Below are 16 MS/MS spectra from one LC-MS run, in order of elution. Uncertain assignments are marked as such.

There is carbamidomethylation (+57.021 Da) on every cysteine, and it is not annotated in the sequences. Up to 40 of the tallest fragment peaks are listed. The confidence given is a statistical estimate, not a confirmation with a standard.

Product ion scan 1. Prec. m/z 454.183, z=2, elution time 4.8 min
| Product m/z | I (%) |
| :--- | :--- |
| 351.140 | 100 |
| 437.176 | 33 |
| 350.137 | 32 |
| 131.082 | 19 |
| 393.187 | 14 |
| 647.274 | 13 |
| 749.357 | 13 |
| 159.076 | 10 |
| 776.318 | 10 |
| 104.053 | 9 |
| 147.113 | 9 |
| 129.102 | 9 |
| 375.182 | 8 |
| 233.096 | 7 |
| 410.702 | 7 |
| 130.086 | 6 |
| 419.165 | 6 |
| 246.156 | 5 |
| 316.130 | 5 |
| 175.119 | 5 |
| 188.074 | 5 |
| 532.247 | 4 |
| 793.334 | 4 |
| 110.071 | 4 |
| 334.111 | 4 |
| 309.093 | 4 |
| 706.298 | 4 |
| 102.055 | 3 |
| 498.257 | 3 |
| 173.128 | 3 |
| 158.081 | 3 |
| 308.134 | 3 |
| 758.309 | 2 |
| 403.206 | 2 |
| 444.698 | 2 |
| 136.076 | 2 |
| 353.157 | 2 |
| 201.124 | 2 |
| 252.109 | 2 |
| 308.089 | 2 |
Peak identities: 175.12 -> y1 +R | 403.21 -> y3 +NN | 532.25 -> y4 +E | 647.27 -> y5 +D | 776.32 -> y6 +E | 758.31 -> y6-H2O | 233.10 -> a2 | 102.06 -> imm(E) | 104.05 -> imm(M)
Top candidate: MEDENNR
Certainty: very likely, 90%

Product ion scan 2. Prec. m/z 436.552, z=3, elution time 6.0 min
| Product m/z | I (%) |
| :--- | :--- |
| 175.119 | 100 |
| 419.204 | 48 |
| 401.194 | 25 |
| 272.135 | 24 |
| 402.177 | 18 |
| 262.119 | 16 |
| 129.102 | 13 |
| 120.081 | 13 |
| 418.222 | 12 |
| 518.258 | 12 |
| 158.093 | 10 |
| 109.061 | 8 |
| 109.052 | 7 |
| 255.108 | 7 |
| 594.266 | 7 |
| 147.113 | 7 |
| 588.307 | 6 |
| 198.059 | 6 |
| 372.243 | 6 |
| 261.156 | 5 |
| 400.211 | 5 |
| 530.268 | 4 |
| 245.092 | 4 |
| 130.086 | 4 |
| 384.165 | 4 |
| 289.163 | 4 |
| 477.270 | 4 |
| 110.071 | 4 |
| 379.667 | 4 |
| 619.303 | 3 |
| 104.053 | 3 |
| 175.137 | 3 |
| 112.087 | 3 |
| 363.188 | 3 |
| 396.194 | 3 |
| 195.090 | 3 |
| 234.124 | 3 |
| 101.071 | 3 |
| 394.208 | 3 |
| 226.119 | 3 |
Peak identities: 147.11 -> y1 +K | 261.16 -> y2 +N | 518.26 -> y5 +GAE | 619.30 -> y6 +T | 129.10 -> y1-H2O | 130.09 -> y1-NH3 | 101.07 -> imm(Q)
Top candidate: KTETQTTGAENK
Certainty: very likely, 90%

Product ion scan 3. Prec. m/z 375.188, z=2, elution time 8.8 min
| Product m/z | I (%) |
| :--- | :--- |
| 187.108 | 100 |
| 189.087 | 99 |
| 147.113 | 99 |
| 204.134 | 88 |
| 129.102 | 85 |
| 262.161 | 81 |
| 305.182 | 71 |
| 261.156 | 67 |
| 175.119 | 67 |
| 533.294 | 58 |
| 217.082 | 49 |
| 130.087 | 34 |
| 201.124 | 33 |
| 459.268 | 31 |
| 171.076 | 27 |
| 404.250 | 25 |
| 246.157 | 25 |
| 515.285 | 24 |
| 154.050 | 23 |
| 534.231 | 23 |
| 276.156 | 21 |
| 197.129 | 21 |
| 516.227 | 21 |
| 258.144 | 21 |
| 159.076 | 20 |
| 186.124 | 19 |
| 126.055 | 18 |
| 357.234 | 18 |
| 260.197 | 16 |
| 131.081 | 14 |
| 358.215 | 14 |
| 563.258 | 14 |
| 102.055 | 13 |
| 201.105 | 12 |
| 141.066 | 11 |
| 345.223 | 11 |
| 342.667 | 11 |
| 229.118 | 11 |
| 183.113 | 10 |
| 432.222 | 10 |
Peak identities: 147.11 -> y1 +K | 204.13 -> y2 +G | 305.18 -> y3 +T | 404.25 -> y4 +V | 533.29 -> y5 +E | 217.08 -> b2 +SE | 129.10 -> y1-H2O | 130.09 -> y1-NH3 | 186.12 -> y2-H2O | 187.11 -> y2-NH3 | 515.29 -> y5-H2O | 258.14 -> y5-H2O^2 | 189.09 -> a2 | 131.08 -> internal TG-CO | 141.07 -> internal TG-H2O | 159.08 -> internal TG | 183.11 -> internal VT-H2O | 201.12 -> internal VT | 229.12 -> internal EV | 102.06 -> imm(E)
Top candidate: SEEVTGK
Certainty: near certain, 98%

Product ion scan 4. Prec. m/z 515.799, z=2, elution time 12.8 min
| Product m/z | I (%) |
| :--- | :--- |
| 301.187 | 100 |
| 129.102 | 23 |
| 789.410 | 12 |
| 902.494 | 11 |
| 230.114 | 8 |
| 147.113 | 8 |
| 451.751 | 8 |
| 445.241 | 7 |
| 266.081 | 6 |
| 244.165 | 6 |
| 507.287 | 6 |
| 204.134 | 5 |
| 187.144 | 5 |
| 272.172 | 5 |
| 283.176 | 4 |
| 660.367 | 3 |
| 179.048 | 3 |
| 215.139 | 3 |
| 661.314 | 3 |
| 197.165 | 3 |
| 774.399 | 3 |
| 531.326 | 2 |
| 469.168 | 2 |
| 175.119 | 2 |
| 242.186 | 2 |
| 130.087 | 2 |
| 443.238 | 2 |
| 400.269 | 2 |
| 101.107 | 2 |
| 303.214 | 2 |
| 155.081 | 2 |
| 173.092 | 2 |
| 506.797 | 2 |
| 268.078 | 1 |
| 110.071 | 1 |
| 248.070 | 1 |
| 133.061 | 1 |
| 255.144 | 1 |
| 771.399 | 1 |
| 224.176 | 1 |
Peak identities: 147.11 -> y1 +K | 303.21 -> y2 +R | 531.33 -> y4 +VE | 660.37 -> y5 +E | 789.41 -> y6 +E | 902.49 -> y7 +L | 451.75 -> y7^2 | 242.19 -> b2 +KL | 129.10 -> y1-H2O | 130.09 -> y1-NH3 | 771.40 -> y6-H2O | 443.24 -> y7-NH3^2 | 224.18 -> b2-H2O | 101.11 -> a1 | 506.80 -> precursor-H2O^2 | 507.29 -> precursor-NH3^2
Top candidate: KLEEVERK
Certainty: near certain, 99%

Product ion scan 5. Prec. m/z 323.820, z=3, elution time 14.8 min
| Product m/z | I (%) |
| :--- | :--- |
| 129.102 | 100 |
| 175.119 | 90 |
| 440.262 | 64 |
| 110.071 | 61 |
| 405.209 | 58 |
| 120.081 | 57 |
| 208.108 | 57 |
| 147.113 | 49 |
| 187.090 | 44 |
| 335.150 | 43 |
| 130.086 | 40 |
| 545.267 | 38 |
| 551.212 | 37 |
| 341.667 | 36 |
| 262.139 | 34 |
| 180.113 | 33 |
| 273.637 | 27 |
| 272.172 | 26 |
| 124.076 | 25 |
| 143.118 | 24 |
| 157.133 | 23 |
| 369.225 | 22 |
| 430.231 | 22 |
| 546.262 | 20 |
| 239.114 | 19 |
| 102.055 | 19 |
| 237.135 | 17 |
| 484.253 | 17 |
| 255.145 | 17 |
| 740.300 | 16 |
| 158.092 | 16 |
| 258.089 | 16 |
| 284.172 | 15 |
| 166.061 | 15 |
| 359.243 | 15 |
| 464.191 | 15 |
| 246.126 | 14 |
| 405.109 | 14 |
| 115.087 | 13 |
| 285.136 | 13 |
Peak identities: 175.12 -> y1 +R | 335.15 -> y2 +C | 464.19 -> y3 +E | 740.30 -> y5 +FE | 158.09 -> y1-NH3 | 102.06 -> imm(E) | 120.08 -> imm(F)
Top candidate: TKFEECR
Certainty: near certain, 98%

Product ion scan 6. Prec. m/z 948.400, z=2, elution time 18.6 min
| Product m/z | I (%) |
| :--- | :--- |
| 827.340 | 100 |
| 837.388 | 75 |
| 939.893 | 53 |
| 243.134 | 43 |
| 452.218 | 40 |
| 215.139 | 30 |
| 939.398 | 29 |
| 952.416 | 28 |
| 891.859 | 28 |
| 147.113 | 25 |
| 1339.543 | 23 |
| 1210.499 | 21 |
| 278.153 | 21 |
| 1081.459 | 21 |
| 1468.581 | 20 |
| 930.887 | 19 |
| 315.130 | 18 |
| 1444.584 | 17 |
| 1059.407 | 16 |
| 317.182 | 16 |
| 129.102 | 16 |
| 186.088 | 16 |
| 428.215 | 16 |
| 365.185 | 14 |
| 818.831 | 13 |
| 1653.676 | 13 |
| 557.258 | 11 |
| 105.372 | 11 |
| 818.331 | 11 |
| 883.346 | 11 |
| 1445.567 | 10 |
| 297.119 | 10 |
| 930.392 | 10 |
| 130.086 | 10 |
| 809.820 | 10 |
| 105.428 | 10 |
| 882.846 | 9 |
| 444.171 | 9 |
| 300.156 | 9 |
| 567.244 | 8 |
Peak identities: 147.11 -> y1 +K | 278.15 -> y2 +M | 365.19 -> y3 +S | 452.22 -> y4 +S | 567.24 -> y5 +D | 837.39 -> y7 +NR | 952.42 -> y8 +D | 1081.46 -> y9 +E | 1210.50 -> y10 +E | 1339.54 -> y11 +E | 1468.58 -> y12 +E | 1653.68 -> y14 +GQ | 827.34 -> y14^2 | 891.86 -> y15^2 +E | 243.13 -> b2 +LE | 300.16 -> b3 +G | 428.22 -> b4 +Q | 557.26 -> b5 +E | 1059.41 -> b9 | 1444.58 -> b12 +NRD | 809.82 -> b14^2 +SS | 129.10 -> y1-H2O | 130.09 -> y1-NH3 | 818.33 -> y14-H2O^2 | 818.83 -> y14-NH3^2 | 882.85 -> y15-H2O^2 | 883.35 -> y15-NH3^2 | 215.14 -> a2 | 939.40 -> precursor-H2O^2 | 939.89 -> precursor-NH3^2 | 186.09 -> internal GQ | 297.12 -> internal EGQ-H2O | 315.13 -> internal EGQ | 444.17 -> internal EGQE
Top candidate: LEGQEEEEDNRDSSMK
Certainty: near certain, 99%

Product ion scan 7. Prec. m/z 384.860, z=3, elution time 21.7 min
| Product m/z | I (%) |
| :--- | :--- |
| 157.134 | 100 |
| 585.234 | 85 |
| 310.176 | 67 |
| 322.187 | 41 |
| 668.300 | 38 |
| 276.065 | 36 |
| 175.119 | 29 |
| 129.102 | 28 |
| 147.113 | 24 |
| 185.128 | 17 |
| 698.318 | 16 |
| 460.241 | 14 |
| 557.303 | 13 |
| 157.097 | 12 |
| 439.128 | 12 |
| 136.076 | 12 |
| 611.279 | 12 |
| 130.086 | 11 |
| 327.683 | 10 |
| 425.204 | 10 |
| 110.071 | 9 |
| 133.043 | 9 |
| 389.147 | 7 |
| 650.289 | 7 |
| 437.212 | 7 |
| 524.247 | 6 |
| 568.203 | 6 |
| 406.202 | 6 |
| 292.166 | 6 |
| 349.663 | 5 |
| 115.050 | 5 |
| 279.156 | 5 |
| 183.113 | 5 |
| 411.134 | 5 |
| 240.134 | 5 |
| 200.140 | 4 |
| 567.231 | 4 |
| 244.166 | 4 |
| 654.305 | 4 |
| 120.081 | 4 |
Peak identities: 147.11 -> y1 +K | 460.24 -> y4 +PSE | 406.20 -> y7^2 +DVH | 115.05 -> b2 +GG | 129.10 -> y1-H2O | 130.09 -> y1-NH3 | 110.07 -> imm(H)
Top candidate: GGNIDVHPSEK
Certainty: very likely, 90%

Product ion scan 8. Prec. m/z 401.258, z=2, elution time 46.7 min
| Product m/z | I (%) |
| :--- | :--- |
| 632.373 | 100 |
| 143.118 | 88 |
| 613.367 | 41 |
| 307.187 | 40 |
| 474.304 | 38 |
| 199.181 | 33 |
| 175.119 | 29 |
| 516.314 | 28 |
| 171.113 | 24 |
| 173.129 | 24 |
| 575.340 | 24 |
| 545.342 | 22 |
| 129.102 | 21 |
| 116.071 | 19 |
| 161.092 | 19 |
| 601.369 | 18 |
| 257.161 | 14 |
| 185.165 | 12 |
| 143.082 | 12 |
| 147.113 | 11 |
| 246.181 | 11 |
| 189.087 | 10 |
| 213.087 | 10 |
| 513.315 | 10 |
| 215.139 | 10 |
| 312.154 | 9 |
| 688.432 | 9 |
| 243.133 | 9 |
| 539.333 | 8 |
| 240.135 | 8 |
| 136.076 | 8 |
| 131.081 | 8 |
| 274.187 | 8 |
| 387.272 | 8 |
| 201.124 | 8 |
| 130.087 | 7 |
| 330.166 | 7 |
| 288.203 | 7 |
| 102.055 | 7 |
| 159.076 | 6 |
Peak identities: 147.11 -> y1 +K | 246.18 -> y2 +V | 575.34 -> y5 +ETV | 688.43 -> y6 +I | 129.10 -> y1-H2O | 130.09 -> y1-NH3 | 215.14 -> y4-NH3^2 | 199.18 -> a2 | 102.06 -> imm(E)
Top candidate: LIETVVK
Certainty: very likely, 90%

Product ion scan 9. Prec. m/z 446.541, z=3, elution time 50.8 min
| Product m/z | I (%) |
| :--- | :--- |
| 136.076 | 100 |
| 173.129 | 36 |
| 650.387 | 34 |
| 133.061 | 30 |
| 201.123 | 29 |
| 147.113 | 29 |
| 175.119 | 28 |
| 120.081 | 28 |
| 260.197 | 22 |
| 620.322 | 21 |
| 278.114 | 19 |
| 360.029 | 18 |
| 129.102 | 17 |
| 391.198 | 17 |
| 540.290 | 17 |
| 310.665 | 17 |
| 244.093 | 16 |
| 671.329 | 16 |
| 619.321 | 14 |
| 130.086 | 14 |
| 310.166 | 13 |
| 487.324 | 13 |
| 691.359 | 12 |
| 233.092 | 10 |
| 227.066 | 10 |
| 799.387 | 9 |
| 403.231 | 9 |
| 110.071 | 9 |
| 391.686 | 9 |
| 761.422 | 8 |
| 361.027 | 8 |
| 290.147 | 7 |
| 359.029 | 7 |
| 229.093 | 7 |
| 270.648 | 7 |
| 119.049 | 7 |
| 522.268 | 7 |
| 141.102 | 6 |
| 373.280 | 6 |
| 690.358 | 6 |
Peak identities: 175.12 -> y1 +R | 290.15 -> y2 +D | 403.23 -> y3 +L | 540.29 -> y4 +H | 270.65 -> y4^2 | 671.33 -> y5 +M | 799.39 -> y6 +Q | 278.11 -> b2 +YN | 391.69 -> y6-NH3^2 | 229.09 -> internal NN | 110.07 -> imm(H) | 120.08 -> imm(F) | 136.08 -> imm(Y)
Top candidate: YNNFQMHLDR
Certainty: near certain, 99%

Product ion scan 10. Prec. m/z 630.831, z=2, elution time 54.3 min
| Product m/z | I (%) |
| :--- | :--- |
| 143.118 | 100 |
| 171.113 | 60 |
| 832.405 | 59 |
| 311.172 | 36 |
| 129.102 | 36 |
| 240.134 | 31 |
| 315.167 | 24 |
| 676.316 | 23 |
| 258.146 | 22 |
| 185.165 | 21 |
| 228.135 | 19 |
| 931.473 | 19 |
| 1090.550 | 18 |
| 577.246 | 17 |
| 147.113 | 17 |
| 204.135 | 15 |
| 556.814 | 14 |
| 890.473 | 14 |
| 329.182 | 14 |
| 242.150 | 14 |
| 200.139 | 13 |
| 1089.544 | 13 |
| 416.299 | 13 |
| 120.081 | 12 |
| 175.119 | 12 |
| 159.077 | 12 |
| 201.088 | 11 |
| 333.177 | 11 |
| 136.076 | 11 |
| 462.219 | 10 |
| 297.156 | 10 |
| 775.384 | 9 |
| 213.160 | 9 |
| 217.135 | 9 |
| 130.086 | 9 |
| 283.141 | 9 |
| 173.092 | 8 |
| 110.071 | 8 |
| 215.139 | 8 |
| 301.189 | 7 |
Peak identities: 147.11 -> y1 +K | 890.47 -> y8 | 1090.55 -> y10 +AE | 171.11 -> b2 +GI | 242.15 -> b3 +A | 129.10 -> y1-H2O | 130.09 -> y1-NH3 | 143.12 -> a2 | 110.07 -> imm(H) | 120.08 -> imm(F)
Top candidate: GIAEGTFSHLTK
Certainty: very likely, 90%

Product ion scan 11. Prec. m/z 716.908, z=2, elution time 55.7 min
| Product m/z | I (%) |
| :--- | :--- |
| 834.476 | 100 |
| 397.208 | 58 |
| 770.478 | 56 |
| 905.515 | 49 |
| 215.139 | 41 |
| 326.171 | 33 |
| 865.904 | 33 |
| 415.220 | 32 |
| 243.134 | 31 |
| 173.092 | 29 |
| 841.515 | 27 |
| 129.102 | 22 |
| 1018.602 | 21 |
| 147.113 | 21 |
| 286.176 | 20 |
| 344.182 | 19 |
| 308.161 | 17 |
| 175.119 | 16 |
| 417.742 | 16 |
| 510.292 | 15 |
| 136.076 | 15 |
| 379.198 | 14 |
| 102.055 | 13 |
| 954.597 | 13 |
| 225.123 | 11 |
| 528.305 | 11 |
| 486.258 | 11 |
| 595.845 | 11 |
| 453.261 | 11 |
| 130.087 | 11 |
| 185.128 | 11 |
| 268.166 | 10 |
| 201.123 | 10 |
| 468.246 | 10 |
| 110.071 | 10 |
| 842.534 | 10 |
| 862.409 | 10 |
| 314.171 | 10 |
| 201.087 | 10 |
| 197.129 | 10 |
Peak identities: 147.11 -> y1 +K | 834.48 -> y7 | 417.74 -> y7^2 | 905.52 -> y8 +A | 453.26 -> y8^2 | 1018.60 -> y9 +L | 344.18 -> b3 +TEL | 415.22 -> b4 +A | 528.31 -> b5 +L | 129.10 -> y1-H2O | 130.09 -> y1-NH3 | 326.17 -> b3-H2O | 397.21 -> b4-H2O | 510.29 -> b5-H2O | 185.13 -> internal LA | 215.14 -> internal EL-CO | 225.12 -> internal EL-H2O | 243.13 -> internal EL | 314.17 -> internal ELA | 102.06 -> imm(E) | 136.08 -> imm(Y)
Top candidate: TELALAKNYPGKK
Certainty: likely, 70%
Other contenders: TLEALAKNYPGKK (long shot, 20%)
The peaks leave doubt about the order of one residue pair.

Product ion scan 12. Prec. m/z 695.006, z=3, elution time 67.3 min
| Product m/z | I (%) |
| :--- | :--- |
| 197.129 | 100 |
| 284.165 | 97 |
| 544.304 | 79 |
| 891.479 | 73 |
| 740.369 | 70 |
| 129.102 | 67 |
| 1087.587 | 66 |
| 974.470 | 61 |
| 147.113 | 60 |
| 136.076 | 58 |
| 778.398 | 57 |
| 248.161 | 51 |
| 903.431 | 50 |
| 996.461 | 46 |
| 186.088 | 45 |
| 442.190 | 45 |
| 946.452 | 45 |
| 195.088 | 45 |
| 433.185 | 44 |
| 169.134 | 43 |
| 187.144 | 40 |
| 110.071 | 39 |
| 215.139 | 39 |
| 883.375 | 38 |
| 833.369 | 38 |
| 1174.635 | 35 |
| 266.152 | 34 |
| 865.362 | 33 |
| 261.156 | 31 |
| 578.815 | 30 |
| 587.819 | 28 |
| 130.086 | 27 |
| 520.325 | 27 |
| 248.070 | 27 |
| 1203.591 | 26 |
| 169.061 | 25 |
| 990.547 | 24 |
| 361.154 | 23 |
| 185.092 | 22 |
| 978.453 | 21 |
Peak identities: 147.11 -> y1 +K | 740.37 -> y7 | 903.43 -> y8 +Y | 974.47 -> y9 +A | 195.09 -> b2 +GH | 883.38 -> b8 | 442.19 -> b8^2 | 996.46 -> b9 +L | 129.10 -> y1-H2O | 130.09 -> y1-NH3 | 865.36 -> b8-H2O | 433.19 -> b8-H2O^2 | 978.45 -> b9-H2O | 110.07 -> imm(H) | 136.08 -> imm(Y)
Top candidate: GHVECVNSLIAYGGNIDHK
Certainty: very likely, 90%
Looks chimeric with: LTSPVINTSLDTK/2 at m/z 694.89, with 215.14 -> b2 | 248.16 -> y2 | 778.40 -> y7 | 891.48 -> y8 | 990.55 -> y9 | 1174.64 -> y11

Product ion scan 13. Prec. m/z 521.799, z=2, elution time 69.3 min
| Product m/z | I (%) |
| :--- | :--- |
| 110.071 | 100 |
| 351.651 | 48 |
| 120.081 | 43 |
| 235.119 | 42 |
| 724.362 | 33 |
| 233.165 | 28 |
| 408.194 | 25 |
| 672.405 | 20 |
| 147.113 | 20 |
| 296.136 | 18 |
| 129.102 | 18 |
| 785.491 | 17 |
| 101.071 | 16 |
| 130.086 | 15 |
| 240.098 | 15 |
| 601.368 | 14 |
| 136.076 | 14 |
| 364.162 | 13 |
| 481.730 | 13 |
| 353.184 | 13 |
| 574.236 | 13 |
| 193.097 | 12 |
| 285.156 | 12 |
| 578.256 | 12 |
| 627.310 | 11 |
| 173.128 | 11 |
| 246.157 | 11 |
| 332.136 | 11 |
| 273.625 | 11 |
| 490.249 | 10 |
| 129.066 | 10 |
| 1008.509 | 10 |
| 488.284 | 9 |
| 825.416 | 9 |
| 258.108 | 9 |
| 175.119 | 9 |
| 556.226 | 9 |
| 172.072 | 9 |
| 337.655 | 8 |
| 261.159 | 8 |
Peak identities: 175.12 -> y1 +R | 246.16 -> y2 +A | 488.28 -> y4 +LE | 601.37 -> y5 +L | 672.41 -> y6 +A | 785.49 -> y7 +L | 258.11 -> b2 +EQ | 240.10 -> b2-H2O | 353.18 -> b3-H2O | 101.07 -> imm(Q)
Top candidate: EQLALLEAR
Certainty: near certain, 99%
Looks chimeric with: HPDSHQLFIGNLPHEVDK/4 at m/z 521.51, with 147.11 -> y1 | 235.12 -> b2 | 490.25 -> y4 | 574.24 -> b5 | 627.31 -> y5 | 724.36 -> y6 | 1008.51 -> y9

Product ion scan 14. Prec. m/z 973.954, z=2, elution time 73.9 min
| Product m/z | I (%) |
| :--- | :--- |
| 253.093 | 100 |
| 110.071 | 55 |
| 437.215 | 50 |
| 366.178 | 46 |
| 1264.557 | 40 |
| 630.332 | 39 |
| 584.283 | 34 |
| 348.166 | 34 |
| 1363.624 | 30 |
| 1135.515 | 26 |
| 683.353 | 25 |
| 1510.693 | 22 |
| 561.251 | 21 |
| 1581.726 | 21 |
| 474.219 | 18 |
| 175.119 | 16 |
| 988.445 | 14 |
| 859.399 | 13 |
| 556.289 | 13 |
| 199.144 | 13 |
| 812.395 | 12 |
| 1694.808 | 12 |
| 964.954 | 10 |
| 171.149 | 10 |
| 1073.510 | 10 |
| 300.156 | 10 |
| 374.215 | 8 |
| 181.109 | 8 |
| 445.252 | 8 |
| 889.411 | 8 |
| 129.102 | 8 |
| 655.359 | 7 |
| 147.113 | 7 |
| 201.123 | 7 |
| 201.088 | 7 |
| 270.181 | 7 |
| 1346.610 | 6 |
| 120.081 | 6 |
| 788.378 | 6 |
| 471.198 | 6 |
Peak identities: 175.12 -> y1 +R | 374.22 -> y4 +GAA | 445.25 -> y5 +A | 630.33 -> y7 +GQ | 859.40 -> y9 +ND | 988.45 -> y10 +E | 1135.52 -> y11 +F | 1264.56 -> y12 +E | 1363.62 -> y13 +V | 1510.69 -> y14 +F | 1581.73 -> y15 +A | 1694.81 -> y16 +I | 253.09 -> b2 +HD | 366.18 -> b3 +I | 437.22 -> b4 +A | 584.28 -> b5 +F | 683.35 -> b6 +V | 812.40 -> b7 +E | 556.29 -> y6-NH3 | 1346.61 -> y13-NH3 | 348.17 -> b3-H2O | 655.36 -> a6 | 964.95 -> precursor-H2O^2 | 300.16 -> internal DIA | 110.07 -> imm(H) | 120.08 -> imm(F)
Top candidate: HDIAFVEFENDGQAGAAR
Certainty: near certain, 99%

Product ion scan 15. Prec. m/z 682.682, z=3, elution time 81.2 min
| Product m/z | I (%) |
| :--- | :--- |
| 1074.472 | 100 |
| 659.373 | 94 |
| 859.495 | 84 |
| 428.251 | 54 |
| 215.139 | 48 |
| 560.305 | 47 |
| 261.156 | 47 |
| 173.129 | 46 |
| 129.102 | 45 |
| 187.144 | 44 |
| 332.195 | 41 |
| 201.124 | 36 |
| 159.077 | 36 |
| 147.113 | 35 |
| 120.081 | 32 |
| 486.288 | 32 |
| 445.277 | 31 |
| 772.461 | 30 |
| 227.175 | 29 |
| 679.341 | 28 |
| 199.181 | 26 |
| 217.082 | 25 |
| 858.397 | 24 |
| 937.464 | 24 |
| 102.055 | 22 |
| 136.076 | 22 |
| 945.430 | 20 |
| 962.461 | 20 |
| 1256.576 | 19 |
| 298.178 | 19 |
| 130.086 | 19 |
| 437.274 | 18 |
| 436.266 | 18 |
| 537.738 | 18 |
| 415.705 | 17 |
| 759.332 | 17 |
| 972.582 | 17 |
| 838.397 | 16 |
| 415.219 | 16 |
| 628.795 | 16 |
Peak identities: 147.11 -> y1 +K | 261.16 -> y2 +N | 332.20 -> y3 +A | 445.28 -> y4 +I | 560.31 -> y5 +D | 659.37 -> y6 +V | 772.46 -> y7 +I | 859.50 -> y8 +S | 972.58 -> y9 +I | 159.08 -> b2 +TG | 759.33 -> b7 | 858.40 -> b8 +V | 945.43 -> b9 +S | 1074.47 -> b10 +E | 537.74 -> b10^2 | 129.10 -> y1-H2O | 130.09 -> y1-NH3 | 428.25 -> y4-NH3 | 1256.58 -> b12-H2O | 628.80 -> b12-H2O^2 | 173.13 -> internal IS-CO | 201.12 -> internal IS | 217.08 -> internal SE | 415.22 -> internal SIVD | 102.06 -> imm(E)
Top candidate: TGEADREVSEISIVDIANK
Certainty: near certain, 99%

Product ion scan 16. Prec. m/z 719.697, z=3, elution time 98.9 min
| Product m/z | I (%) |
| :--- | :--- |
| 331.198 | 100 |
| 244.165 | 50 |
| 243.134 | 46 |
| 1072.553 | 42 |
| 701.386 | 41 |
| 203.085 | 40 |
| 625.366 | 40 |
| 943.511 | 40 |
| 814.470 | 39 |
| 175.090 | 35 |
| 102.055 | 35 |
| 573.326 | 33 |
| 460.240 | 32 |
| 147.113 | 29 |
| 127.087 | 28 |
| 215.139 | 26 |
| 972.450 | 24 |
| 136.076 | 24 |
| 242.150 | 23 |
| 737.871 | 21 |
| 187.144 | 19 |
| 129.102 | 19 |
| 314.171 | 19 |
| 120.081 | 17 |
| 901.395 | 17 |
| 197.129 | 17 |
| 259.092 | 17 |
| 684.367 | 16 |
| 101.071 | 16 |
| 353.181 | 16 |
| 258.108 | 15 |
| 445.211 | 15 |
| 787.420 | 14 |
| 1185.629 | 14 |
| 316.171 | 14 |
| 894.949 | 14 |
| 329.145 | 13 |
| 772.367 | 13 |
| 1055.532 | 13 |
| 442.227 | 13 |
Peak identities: 147.11 -> y1 +K | 244.17 -> y2 +P | 331.20 -> y3 +S | 460.24 -> y4 +E | 573.33 -> y5 +L | 701.39 -> y6 +Q | 814.47 -> y7 +L | 943.51 -> y8 +E | 1072.55 -> y9 +E | 1185.63 -> y10 +L | 203.09 -> b2 +AM | 316.17 -> b3 +L | 445.21 -> b4 +E | 772.37 -> b7 +AQQ | 972.45 -> b9 +EA | 129.10 -> y1-H2O | 314.17 -> y3-NH3 | 442.23 -> y4-H2O | 684.37 -> y6-NH3 | 1055.53 -> y9-NH3 | 175.09 -> a2 | 215.14 -> internal LE-CO | 242.15 -> internal LQ | 243.13 -> internal LE | 258.11 -> internal QE | 259.09 -> internal EE | 329.15 -> internal EAQ | 101.07 -> imm(Q) | 102.06 -> imm(E)
Top candidate: AMLEAQQEALEELQLESPK
Certainty: near certain, 99%

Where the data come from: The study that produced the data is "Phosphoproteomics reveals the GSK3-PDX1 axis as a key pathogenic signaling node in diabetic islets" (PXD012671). The study covers Homo sapiens and Mus musculus. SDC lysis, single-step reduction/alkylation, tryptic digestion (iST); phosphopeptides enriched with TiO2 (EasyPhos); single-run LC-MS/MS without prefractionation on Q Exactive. Experimental condition: material: pancreatic islets. The digest was prepared with trypsin. Acquired on Q Exactive with HCD.